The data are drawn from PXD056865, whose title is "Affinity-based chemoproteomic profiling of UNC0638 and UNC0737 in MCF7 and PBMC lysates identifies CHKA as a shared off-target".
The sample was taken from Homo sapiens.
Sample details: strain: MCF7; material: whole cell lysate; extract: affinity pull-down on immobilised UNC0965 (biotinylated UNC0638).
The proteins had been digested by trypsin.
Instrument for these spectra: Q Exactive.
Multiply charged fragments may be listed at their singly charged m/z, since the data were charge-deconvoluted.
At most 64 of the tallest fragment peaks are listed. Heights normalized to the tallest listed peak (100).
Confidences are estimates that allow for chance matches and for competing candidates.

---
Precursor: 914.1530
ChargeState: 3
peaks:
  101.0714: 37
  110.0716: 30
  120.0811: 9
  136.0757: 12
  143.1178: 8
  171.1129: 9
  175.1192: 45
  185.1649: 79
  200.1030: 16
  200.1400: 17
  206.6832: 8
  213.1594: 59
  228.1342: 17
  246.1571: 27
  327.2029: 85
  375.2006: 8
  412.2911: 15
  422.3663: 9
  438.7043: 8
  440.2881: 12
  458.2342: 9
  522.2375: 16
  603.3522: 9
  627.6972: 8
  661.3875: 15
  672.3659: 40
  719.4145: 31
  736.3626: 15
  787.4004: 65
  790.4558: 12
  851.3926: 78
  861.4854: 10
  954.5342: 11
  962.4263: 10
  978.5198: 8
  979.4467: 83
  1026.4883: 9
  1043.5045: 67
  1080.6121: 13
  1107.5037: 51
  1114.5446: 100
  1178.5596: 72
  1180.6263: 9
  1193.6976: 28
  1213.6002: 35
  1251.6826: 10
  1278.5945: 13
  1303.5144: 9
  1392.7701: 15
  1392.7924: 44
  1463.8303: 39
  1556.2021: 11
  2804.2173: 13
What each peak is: {"imm. Q": 101.0714, "imm. H": 110.0716, "imm. Y": 136.0757, "int. GL-CO": 143.1178, "int. GL": 171.1129, "y1": 175.1192, "a2": 185.1649, "int. QA": 200.1030, "int. NL-CO": 200.1400, "b2": 213.1594, "int. NL": 228.1342, "y2": 246.1571, "b3": 327.2029, "y3": 375.2006, "a4": 412.2911, "b4": 440.2881, "y4-CH4SO": 458.2342, "y4": 522.2375, "b5": 603.3522, "b12++": 661.3875, "y6-CH4SO": 672.3659, "y6": 736.3626, "y7-CH4SO": 787.4004, "y7": 851.3926, "y8-NH3": 962.4263, "y8": 979.4467, "b10": 1080.6121, "y9": 1107.5037, "y10-CH4SO": 1114.5446, "y10": 1178.5596, "b11": 1193.6976, "b13": 1392.7924, "b14": 1463.8303}
Best candidate: LVNLYGLLHGLQAAVAQQDTLM(+15.99)EAR (0.99)
Modified residues: oxidation on M22 | Monoisotopic mass: 2739.4378 Da | Precursor mass error: -0.2 ppm | Intensity explained: 79% | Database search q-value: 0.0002 | Organism: Homo sapiens | Precursor neutral mass: 2739.437 Da